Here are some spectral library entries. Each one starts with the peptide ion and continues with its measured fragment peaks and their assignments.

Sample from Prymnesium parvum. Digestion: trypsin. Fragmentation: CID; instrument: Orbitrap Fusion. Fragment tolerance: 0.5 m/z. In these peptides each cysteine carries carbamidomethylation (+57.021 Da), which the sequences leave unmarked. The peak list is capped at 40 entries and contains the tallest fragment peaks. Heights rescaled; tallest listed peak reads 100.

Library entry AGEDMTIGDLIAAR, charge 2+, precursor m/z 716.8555
(317.17,37) y3
(373.20,11) b4
(430.32,28) y4
(458.15,9)
(470.23,11)
(478.32,52)
(500.26,11)
(504.26,19) b5
(514.31,10)
(532.40,10)
(543.40,100) y5
(569.23,12)
(585.33,10)
(587.26,37) b6-H2O
(605.21,17) b6
(607.32,23)
(656.44,9)
(658.42,19) y6
(690.32,9) a7
(698.17,9)
(698.51,9) y7-NH3
(698.93,9)
(700.32,64) b7-H2O
(707.36,9)
(707.85,50) prec-H2O++
(757.35,9) b8-H2O
(777.44,30)
(828.52,58) y8
(848.57,14)
(890.36,9) b9
(919.55,27)
(929.54,62) y9
(930.41,10) y9 13C
(937.50,10)
(955.58,17)
(1043.48,10)
(1098.56,14) b11-H2O
(1116.51,26) b11
(1175.65,12) y11
(1258.58,9) b13
Probability: 99%

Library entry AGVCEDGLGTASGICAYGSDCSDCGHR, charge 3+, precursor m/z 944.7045
(517.22,7) b5
(529.20,14) y4
(575.77,7) y10++
(632.34,15) b6
(772.75,16) y13++ or y22+++
(774.29,7) a8
(784.35,13) b8-H2O
(801.27,6)
(802.33,26) b8
(829.35,8) y14++
(841.30,8) b9-H2O
(857.72,12) y15++
(863.27,6)
(868.80,10)
(869.10,10) y24+++
(869.50,11)
(891.41,7) y7
(901.32,24) y16++
(902.27,10)
(912.44,6)
(926.47,7)
(936.83,7) y17++
(937.22,6)
(987.63,18) y18++
(1006.96,12) y19-H2O++
(1015.92,100) y19++
(1016.42,38)
(1031.39,9) b11
(1072.45,6) y20++
(1100.98,25) y21++
(1101.45,11)
(1150.41,18) y10
(1158.56,25) y22++
(1158.94,9)
(1222.95,19) y23++
(1223.53,12)
(1303.09,21) y24++
(1303.55,9)
(1313.57,6) y11
(1519.60,6) b16
Probability: 99%